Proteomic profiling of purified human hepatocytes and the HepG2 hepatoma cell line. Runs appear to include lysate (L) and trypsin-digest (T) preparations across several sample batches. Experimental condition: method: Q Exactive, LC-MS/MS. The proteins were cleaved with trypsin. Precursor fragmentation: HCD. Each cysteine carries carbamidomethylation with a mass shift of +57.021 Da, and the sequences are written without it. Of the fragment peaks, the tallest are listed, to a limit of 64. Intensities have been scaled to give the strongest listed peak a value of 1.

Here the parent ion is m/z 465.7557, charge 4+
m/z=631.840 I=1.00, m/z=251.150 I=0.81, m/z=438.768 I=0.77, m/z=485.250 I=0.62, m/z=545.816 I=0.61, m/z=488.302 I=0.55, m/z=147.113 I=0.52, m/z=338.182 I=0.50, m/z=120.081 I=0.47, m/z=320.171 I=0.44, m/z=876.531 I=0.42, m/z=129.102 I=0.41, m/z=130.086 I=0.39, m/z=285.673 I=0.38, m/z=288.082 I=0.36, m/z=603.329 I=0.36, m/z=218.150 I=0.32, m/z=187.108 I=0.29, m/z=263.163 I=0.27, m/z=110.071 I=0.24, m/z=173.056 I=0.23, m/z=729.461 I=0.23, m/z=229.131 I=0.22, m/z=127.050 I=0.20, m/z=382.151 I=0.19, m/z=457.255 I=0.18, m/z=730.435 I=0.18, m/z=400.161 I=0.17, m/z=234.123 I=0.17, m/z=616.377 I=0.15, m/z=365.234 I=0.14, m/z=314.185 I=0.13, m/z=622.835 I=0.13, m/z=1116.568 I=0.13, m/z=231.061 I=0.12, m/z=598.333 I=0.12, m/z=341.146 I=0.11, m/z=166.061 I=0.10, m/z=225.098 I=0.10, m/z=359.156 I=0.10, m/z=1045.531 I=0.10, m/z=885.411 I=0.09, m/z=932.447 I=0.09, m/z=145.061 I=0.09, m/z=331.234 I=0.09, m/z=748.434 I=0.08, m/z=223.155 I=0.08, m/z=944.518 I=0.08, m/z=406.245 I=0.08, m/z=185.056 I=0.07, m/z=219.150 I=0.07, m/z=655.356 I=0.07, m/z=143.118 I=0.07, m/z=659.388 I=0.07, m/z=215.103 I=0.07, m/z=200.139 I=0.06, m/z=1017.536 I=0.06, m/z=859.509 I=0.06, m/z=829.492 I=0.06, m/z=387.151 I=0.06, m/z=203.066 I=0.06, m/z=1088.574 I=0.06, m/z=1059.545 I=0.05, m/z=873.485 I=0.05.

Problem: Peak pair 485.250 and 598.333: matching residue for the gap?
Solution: The distance between the peaks is 113.083, which fits the residue mass of leucine or isoleucine (L/I), 113.084.

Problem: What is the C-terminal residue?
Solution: Lysine, i.e. K.

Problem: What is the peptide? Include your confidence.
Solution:
1. LHSFLGDDVFLRELAK (confidence 99%)

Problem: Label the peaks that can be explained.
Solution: 147.113 -> y1, 218.150 -> y2, 331.234 -> y3, 616.377 -> y5, 729.461 -> y6, 365.234 -> y6++, 876.531 -> y7, 438.768 -> y7++, 488.302 -> y8++, 545.816 -> y9++, 603.329 -> y10++, 631.840 -> y11++, 251.150 -> b2, 338.182 -> b3, 485.250 -> b4, 598.333 -> b5, 655.356 -> b6, 885.411 -> b8, 129.102 -> y1-H2O, 130.086 -> y1-NH3, 200.139 -> y2-H2O, 859.509 -> y7-NH3, 622.835 -> y11-H2O++, 320.171 -> b3-H2O, 234.123 -> b4-H2O++, 223.155 -> a2, 457.255 -> a4, 145.061 -> internal GD-CO, 173.056 -> internal GD, 187.108 -> internal DV-CO, 203.066 -> internal DD-CO, 215.103 -> internal DV, 225.098 -> internal HS, 231.061 -> internal DD, 288.082 -> internal GDD, 387.151 -> internal GDDV, 110.071 -> H immonium, 120.081 -> F immonium

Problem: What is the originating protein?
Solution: Glycogen phosphorylase, liver form (PYGL, P06737), residues 522 to 537.

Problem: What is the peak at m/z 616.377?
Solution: Peak at m/z 616.377, assigned y5: the last 5 residues (RELAK), charge 1+.

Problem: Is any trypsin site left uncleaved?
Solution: Cleavage was missed after R12, for a total of 1.